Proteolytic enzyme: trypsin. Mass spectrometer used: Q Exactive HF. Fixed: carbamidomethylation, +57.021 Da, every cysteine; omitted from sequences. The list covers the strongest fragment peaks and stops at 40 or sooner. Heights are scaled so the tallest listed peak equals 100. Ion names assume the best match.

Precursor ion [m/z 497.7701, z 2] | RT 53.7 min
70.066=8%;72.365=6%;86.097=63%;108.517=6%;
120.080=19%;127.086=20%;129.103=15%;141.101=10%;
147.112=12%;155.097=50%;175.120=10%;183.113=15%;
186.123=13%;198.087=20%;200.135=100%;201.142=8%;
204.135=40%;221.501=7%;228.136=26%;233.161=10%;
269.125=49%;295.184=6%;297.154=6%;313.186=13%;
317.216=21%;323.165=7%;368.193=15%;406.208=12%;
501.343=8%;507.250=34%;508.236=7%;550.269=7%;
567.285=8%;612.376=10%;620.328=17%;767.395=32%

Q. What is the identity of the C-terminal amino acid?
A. Residue: arginine (R).

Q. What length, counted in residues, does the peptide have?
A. 9 residues.

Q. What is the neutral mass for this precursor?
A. 993.526 Da = 2 × (m/z − 1.00728).

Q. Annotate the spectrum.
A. 175.12 is y1; 406.21 is y4; 507.25 is y5; 620.33 is y6; 767.40 is y7; 228.14 is b2; 86.10 is imm. L/I; 120.08 is imm. F

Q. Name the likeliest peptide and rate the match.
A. NIFITGSSR (99%)